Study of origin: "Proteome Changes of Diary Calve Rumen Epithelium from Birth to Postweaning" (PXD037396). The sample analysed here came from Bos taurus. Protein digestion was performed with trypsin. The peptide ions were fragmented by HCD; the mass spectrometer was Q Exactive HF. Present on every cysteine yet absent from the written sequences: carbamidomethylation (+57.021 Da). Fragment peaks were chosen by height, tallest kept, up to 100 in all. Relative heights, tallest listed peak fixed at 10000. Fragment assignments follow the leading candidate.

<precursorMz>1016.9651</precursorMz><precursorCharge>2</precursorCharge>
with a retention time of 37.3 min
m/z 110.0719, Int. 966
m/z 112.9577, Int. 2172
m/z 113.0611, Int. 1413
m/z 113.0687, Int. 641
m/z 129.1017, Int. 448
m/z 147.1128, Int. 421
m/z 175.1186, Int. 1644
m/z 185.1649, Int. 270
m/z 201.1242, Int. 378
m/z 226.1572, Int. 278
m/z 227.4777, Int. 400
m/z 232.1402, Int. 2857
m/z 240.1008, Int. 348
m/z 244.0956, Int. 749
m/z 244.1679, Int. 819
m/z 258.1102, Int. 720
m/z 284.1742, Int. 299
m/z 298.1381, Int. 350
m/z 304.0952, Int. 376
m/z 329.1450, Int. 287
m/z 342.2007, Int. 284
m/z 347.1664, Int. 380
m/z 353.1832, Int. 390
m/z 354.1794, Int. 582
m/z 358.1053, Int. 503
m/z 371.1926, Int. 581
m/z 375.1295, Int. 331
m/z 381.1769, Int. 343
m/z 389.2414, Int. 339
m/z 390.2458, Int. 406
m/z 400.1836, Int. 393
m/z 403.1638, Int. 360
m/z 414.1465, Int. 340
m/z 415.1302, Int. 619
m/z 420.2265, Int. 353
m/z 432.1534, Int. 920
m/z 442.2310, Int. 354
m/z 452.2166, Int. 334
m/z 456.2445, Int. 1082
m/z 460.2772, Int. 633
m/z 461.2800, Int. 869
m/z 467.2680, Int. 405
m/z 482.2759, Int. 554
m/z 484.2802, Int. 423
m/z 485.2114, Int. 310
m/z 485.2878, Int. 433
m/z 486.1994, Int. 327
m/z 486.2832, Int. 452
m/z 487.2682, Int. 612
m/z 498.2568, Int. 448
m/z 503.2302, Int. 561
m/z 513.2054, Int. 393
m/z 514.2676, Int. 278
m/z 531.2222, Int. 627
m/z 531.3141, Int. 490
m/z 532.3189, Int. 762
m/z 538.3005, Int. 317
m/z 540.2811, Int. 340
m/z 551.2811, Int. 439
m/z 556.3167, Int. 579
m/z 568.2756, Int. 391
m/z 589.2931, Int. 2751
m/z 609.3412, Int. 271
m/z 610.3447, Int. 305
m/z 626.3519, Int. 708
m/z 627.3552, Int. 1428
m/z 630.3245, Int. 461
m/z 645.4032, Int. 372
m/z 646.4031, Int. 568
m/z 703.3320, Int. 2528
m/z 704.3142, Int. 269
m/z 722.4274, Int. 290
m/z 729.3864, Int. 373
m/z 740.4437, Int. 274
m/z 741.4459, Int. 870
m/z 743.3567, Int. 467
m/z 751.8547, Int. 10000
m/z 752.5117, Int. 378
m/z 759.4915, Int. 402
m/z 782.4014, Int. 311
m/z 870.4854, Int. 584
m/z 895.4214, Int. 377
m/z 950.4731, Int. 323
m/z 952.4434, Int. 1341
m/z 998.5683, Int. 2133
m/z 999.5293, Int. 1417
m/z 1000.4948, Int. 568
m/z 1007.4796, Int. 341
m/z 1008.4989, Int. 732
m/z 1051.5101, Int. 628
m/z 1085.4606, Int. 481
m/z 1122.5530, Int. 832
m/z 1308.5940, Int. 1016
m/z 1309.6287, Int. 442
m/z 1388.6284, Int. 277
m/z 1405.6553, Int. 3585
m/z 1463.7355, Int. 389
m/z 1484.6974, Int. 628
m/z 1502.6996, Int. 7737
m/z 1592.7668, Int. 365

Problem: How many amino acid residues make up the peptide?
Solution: Number of residues: 19.

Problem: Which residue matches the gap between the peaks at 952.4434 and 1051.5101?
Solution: Delta = 99.0667; match: valine (V) (residue mass 99.0684).

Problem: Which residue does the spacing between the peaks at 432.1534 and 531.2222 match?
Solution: The separation is 99.0688, consistent with valine (V) at residue mass 99.0684.

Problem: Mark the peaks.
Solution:
mz,ion
175.1186,y1 +R
487.2682,y4 +PQS
895.4214,y7 +CFT
952.4434,y8 +G
1051.5101,y9 +V
1122.5530,y10 +A
1308.5940,y12 +GE
1405.6553,y13 +P
703.3320,y13^2
1502.6996,y14 +P
751.8547,y14^2
244.0956,b2 +QD
375.1295,b3 +M
432.1534,b4 +G
531.2222,b5 +V
1388.6284,y13-17
1484.6974,y14-18
743.3567,y14-17^2
358.1053,b3-17
414.1465,b4-18
415.1302,b4-17
513.2054,b5-18
503.2302,a5
258.1102,internal GEA
304.0952,internal DMG
381.1769,internal PPGE
403.1638,internal DMGV
452.2166,internal PPGEA
551.2811,internal PPGEAV

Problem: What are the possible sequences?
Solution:
- QDMGVPPGEAVGCFTPQSR (confidence 99%)

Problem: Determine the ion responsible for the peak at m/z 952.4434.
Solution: Peak m/z 952.4434 -> y8: the last 8 residues (GCFTPQSR), charge 1+.

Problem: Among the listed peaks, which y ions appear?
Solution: y1, y4, y7, y8, y9, y10, y12, y13 and y14.

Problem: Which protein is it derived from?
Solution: Plakophilin-3 (PKP3, Q08DQ0), residues 553 to 571.

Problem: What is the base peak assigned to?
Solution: What appears at m/z 751.8547 is y14^2, namely the last 14 residues (PPGEAVGCFTPQSR), charge 2+.